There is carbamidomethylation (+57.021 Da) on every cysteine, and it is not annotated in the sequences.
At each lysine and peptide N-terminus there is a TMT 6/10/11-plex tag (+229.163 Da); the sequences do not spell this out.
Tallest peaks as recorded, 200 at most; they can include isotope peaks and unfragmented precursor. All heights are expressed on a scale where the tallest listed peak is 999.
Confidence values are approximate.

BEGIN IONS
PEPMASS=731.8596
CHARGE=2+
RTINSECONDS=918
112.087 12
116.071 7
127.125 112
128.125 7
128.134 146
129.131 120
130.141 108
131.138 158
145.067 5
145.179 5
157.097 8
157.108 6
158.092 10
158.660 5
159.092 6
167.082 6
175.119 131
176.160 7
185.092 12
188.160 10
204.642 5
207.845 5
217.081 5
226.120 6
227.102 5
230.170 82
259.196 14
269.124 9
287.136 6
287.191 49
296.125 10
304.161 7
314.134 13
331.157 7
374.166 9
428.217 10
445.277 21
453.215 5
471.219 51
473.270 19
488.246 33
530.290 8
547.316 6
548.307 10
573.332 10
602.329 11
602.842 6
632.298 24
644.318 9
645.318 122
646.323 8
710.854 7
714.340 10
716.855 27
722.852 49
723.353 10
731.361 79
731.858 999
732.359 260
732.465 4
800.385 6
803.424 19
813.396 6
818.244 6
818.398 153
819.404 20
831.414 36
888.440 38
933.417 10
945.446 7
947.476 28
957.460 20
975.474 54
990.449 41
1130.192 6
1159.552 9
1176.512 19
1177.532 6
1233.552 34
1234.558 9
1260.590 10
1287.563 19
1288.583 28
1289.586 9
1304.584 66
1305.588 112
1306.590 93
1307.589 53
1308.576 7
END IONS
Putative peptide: GWGDSVGSPSER
Estimated confidence: 99%
Next best: none close
Mods: only the fixed ones; Chemical formula: C59[13C]4H96N17[15N]O22; Theoretical neutral mass: 1461.7051 Da; Mass error: -0.3 ppm; Explained intensity: 82%; From protein: Lysophosphatidylserine lipase ABHD12 (ABHD12, Q5ZIN0); Residues: 190-201; Measured neutral mass: 1461.705 Da
Fragment matches: 112.087 -> imm(R-NH3), 127.125 -> reporter, 128.125 -> reporter, 128.134 -> reporter, 129.131 -> reporter, 130.141 -> reporter, 131.138 -> reporter, 157.097 -> int(VG), 157.108 -> y1-H2O, 158.092 -> y1-NH3, 159.092 -> imm(W), 167.082 -> int(SP-H2O), 175.119 -> y1, 185.092 -> int(SP), 217.081 -> int(SE), 230.170 -> whole tag, 259.196 -> a1, 287.136 -> y2-NH3, 287.191 -> b1, 296.125 -> int(PSE-H2O), 304.161 -> y2, 314.134 -> int(PSE), 374.166 -> y3-NH3, 445.277 -> a2, 471.219 -> y4-NH3, 473.270 -> b2, 488.246 -> y4, 530.290 -> b3, 632.298 -> y6, 645.318 -> b4, 646.323 -> b4 isotope, 714.340 -> b5-H2O, 722.852 -> precursor-H2O^2, 723.353 -> precursor-H2O^2 isotope, 731.858 -> precursor^2, 732.359 -> precursor^2 isotope, 800.385 -> y8-H2O, 803.424 -> a6, 813.396 -> b6-H2O, 818.398 -> y8, 819.404 -> y8 isotope, 831.414 -> b6, 888.440 -> b7, 933.417 -> y9, 947.476 -> a8, 957.460 -> b8-H2O, 975.474 -> b8, 990.449 -> y10, 1159.552 -> b10, 1176.512 -> y11, 1288.583 -> b11, 1289.586 -> b11 isotope

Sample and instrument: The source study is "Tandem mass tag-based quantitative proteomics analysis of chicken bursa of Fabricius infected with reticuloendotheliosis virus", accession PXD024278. Taxonomy: Gallus gallus. Digest: trypsin. How were the spectra acquired? On Q Exactive Plus, using HCD.